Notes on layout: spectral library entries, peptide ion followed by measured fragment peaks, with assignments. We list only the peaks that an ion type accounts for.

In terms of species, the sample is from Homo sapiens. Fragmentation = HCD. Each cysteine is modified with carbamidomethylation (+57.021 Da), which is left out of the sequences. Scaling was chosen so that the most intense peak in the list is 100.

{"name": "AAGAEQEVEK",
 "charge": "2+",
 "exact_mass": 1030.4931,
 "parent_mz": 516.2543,
 "peak_list": [[115.087,46,"a2+"],[129.066,12,"internal AG"],[130.086,4,"y1-NH3+"],[143.081,41,"b2+"],[147.113,10,"y1+"],[173.092,1,"internal AE-CO"],[200.103,29,"b3+"],[201.087,3,"internal AE"],[240.098,5,"internal EQ-H2O"],[243.147,10,"a4+"],[258.108,8,"internal EQ"],[258.145,6,"y2-H2O+"],[271.140,7,"b4+"],[276.155,12,"y2+"],[311.134,2,"internal AEQ-H2O"],[329.145,3,"internal AEQ"],[339.166,2,"internal QEV-H2O"],[357.176,2,"internal QEV"],[369.139,5,"internal EQE-H2O"],[372.184,2,"y6-H2O++"],[375.223,11,"y3+"],[381.184,2,"y6++"],[382.172,2,"b5-H2O+"],[386.169,2,"internal GAEQ"],[387.150,3,"internal EQE"],[400.183,2,"b5+"],[416.705,3,"y7++"],[436.212,2,"y8-H2O++"],[445.215,2,"y8++"],[480.734,9,"y9++"],[504.266,11,"y4+"],[615.299,7,"y5-NH3+"],[632.323,21,"y5+"],[743.351,10,"y6-H2O+"],[761.366,44,"y6+"],[832.402,17,"y7+"],[871.411,4,"y8-H2O+"],[889.425,100,"y8+"],[960.462,7,"y9+"]]}
Certainty: 99%

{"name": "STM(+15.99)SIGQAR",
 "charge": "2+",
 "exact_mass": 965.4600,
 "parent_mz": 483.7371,
 "peak_list": [[161.092,14,"a2+"],[175.119,8,"y1+"],[189.088,17,"b2+"],[357.698,5,"y7-CH4SO++"],[374.215,4,"y3+"],[380.694,16,"y7-H2O++"],[389.698,50,"y7++"],[405.145,20,"b4-H2O+"],[423.154,7,"b4+"],[431.236,100,"y4+"],[440.224,16,"y8++"],[474.732,43,"prec-H2O++"],[518.230,8,"b5-H2O+"],[544.320,29,"y5+"],[631.352,70,"y6+"],[778.391,30,"y7+"]]}
Certainty: 99%

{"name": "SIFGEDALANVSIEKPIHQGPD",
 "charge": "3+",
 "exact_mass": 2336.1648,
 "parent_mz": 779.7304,
 "peak_list": [[102.055,6,"E immonium"],[110.072,22,"H immonium"],[120.081,96,"F immonium"],[155.082,8,"internal GP"],[173.129,100,"a2+"],[177.103,4,"internal FG-CO"],[183.113,5,"b2-H2O+"],[186.087,4,"internal AN"],[187.071,7,"internal GE"],[201.124,41,"b2+"],[205.098,13,"internal FG"],[231.098,9,"y2+"],[266.123,4,"internal HQ"],[288.120,4,"y3+"],[300.155,6,"internal DAL"],[302.098,6,"internal GED"],[348.196,4,"b3+"],[373.135,6,"internal GEDA"],[398.168,5,"y4-H2O+"],[416.179,4,"y4+"],[449.168,5,"internal FGED"],[553.238,11,"y5+"],[752.893,6,"y14++"],[763.372,16,"y7+"],[891.462,7,"y8+"],[995.493,4,"y19++"],[1020.515,7,"y9+"],[1133.590,4,"y10+"],[1220.631,17,"y11+"],[1319.693,4,"y12+"],[1433.743,5,"y13+"],[1504.771,4,"y14+"],[1505.776,5,"y14+ M+1"]]}
Certainty: 99%